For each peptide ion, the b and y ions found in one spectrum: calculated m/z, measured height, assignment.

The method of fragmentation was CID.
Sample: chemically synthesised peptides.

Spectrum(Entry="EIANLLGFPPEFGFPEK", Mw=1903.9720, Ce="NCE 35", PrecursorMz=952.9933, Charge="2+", peaks=[
    (276.155, 1, "y2"),
    (314.171, 1, "b3"),
    (373.208, 5, "y3"),
    (428.214, 1, "b4"),
    (475.735, 1, "y8(2+)"),
    (520.277, 1, "y4"),
    (524.261, 4, "y9(2+)"),
    (541.298, 3, "b5"),
    (577.298, 3, "y5"),
    (597.795, 1, "y10(2+)"),
    (626.306, 1, "y11(2+)"),
    (654.382, 4, "b6"),
    (682.848, 1, "y12(2+)"),
    (711.404, 1, "b7"),
    (724.366, 4, "y6"),
    (739.390, 1, "y13(2+)"),
    (796.411, 2, "y14(2+)"),
    (831.930, 2, "y15(2+)"),
    (853.409, 1, "y7"),
    (858.472, 17, "b8"),
    (888.472, 1, "y16(2+)"),
    (955.525, 1, "b9"),
    (1047.515, 100, "y9"),
    (1052.578, 1, "b10"),
    (1181.620, 1, "b11"),
    (1194.583, 11, "y10"),
    (1251.604, 37, "y11"),
    (1328.688, 1, "b12"),
    (1364.688, 12, "y12"),
    (1385.710, 1, "b13"),
    (1477.773, 1, "y13"),
    (1532.778, 7, "b14"),
    (1591.816, 1, "y14"),
    (1629.831, 1, "b15"),
    (1662.853, 1, "y15"),
    (1758.874, 1, "b16")
])

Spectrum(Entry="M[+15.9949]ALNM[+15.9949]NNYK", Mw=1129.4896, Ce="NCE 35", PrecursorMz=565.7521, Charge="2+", peaks=[
    (219.080, 25, "b2"),
    (310.176, 10, "y2"),
    (332.164, 32, "b3"),
    (343.152, 1, "y5(2+)"),
    (400.174, 3, "y6(2+)"),
    (424.219, 6, "y3"),
    (446.207, 7, "b4"),
    (456.716, 17, "y7(2+)"),
    (538.262, 15, "y4"),
    (593.242, 5, "b5"),
    (685.297, 21, "y5"),
    (707.285, 3, "b6"),
    (799.340, 100, "y6"),
    (821.328, 6, "b7"),
    (912.424, 50, "y7"),
    (983.461, 6, "y8"),
    (984.391, 9, "b8")
])

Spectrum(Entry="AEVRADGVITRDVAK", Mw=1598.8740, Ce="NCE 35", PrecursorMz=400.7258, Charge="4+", peaks=[
    (147.113, 1, "y1"),
    (159.113, 1, "y3(2+)"),
    (201.087, 6, "b2"),
    (218.150, 1, "y2"),
    (228.632, 1, "b4(2+)"),
    (230.470, 1, "y6(3+)"),
    (264.150, 1, "b5(2+)"),
    (268.164, 1, "y7(3+)"),
    (300.155, 1, "b3"),
    (301.187, 1, "y8(3+)"),
    (317.218, 1, "y3"),
    (320.194, 1, "y9(3+)"),
    (321.664, 9, "b6(2+)"),
    (345.201, 1, "y6(2+)"),
    (350.175, 1, "b7(2+)"),
    (358.536, 1, "y10(3+)"),
    (382.216, 2, "y11(3+)"),
    (390.219, 1, "b11(3+)"),
    (428.562, 1, "b12(3+)"),
    (432.245, 1, "y4"),
    (434.249, 5, "y12(3+)"),
    (451.277, 1, "y8(2+)"),
    (456.251, 1, "b9(2+)"),
    (456.257, 1, "b4"),
    (461.584, 5, "b13(3+)"),
    (467.272, 100, "y13(3+)"),
    (479.788, 2, "y9(2+)"),
    (485.263, 1, "b14(3+)"),
    (506.775, 1, "b10(2+)"),
    (510.286, 20, "y14(3+)"),
    (527.294, 1, "b5"),
    (537.301, 1, "y10(2+)"),
    (588.346, 1, "y5"),
    (642.321, 1, "b6"),
    (642.339, 1, "b12(2+)"),
    (689.394, 1, "y6"),
    (691.873, 1, "b13(2+)"),
    (699.342, 1, "b7"),
    (700.404, 1, "y13(2+)"),
    (727.392, 1, "b14(2+)"),
    (798.410, 1, "b8"),
    (802.478, 1, "y7"),
    (901.547, 1, "y8"),
    (958.568, 1, "y9")
])

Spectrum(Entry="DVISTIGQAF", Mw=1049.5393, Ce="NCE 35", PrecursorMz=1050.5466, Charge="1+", peaks=[
    (328.187, 3, "b3"),
    (365.182, 1, "y3"),
    (415.219, 1, "b4"),
    (422.203, 1, "y4"),
    (516.266, 2, "b5"),
    (535.287, 5, "y5"),
    (629.350, 12, "b6"),
    (636.335, 5, "y6"),
    (686.372, 5, "b7"),
    (723.367, 12, "y7"),
    (814.430, 17, "b8"),
    (836.451, 5, "y8"),
    (885.468, 100, "b9"),
    (935.520, 1, "y9")
])

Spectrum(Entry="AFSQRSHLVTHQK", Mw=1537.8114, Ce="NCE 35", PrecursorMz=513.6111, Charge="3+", peaks=[
    (147.113, 1, "y1"),
    (206.619, 1, "y3(2+)"),
    (219.113, 7, "b2"),
    (257.143, 5, "y4(2+)"),
    (275.171, 5, "y2"),
    (295.656, 1, "b5(2+)"),
    (306.677, 2, "y5(2+)"),
    (339.172, 3, "b6(2+)"),
    (363.219, 8, "y6(2+)"),
    (407.701, 27, "b7(2+)"),
    (412.230, 6, "y3"),
    (431.748, 3, "y7(2+)"),
    (434.203, 5, "b4"),
    (464.243, 63, "b8(2+)"),
    (513.778, 2, "b9(2+)"),
    (553.315, 6, "y9(2+)"),
    (564.301, 7, "b10(2+)"),
    (590.305, 5, "b5"),
    (612.346, 35, "y5"),
    (617.344, 12, "y10(2+)"),
    (632.831, 28, "b11(2+)"),
    (660.860, 100, "y11(2+)"),
    (696.860, 28, "b12(2+)"),
    (725.430, 23, "y6"),
    (734.394, 8, "y12(2+)"),
    (814.395, 11, "b7"),
    (862.489, 2, "y7"),
    (927.480, 2, "b8"),
    (949.521, 1, "y8"),
    (1026.548, 1, "b9"),
    (1127.596, 3, "b10"),
    (1264.655, 1, "b11")
])

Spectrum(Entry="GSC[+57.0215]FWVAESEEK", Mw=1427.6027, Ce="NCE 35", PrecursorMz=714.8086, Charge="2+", peaks=[
    (276.155, 6, "y2"),
    (305.091, 8, "b3"),
    (346.659, 1, "y6(2+)"),
    (396.193, 1, "y7(2+)"),
    (405.198, 8, "y3"),
    (452.160, 9, "b4"),
    (489.232, 1, "y8(2+)"),
    (492.230, 47, "y4"),
    (621.273, 45, "y5"),
    (638.239, 33, "b5"),
    (642.782, 41, "y10(2+)"),
    (686.298, 2, "y11(2+)"),
    (692.310, 100, "y6"),
    (737.308, 36, "b6"),
    (791.378, 70, "y7"),
    (808.345, 20, "b7"),
    (937.387, 33, "b8"),
    (977.457, 59, "y8"),
    (1024.419, 11, "b9"),
    (1124.526, 27, "y9"),
    (1153.462, 4, "b10"),
    (1282.505, 7, "b11"),
    (1284.557, 1, "y10")
])

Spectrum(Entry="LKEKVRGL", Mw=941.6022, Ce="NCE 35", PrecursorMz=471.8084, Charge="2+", peaks=[
    (189.123, 1, "y2"),
    (242.186, 15, "b2"),
    (250.166, 1, "b4(2+)"),
    (345.224, 8, "y3"),
    (351.219, 1, "y6(2+)"),
    (371.229, 14, "b3"),
    (377.750, 8, "b6(2+)"),
    (406.261, 3, "b7(2+)"),
    (415.266, 70, "y7(2+)"),
    (444.293, 19, "y4"),
    (499.324, 3, "b4"),
    (572.388, 33, "y5"),
    (598.392, 2, "b5"),
    (701.430, 100, "y6"),
    (754.493, 1, "b6"),
    (811.515, 1, "b7"),
    (829.525, 2, "y7")
])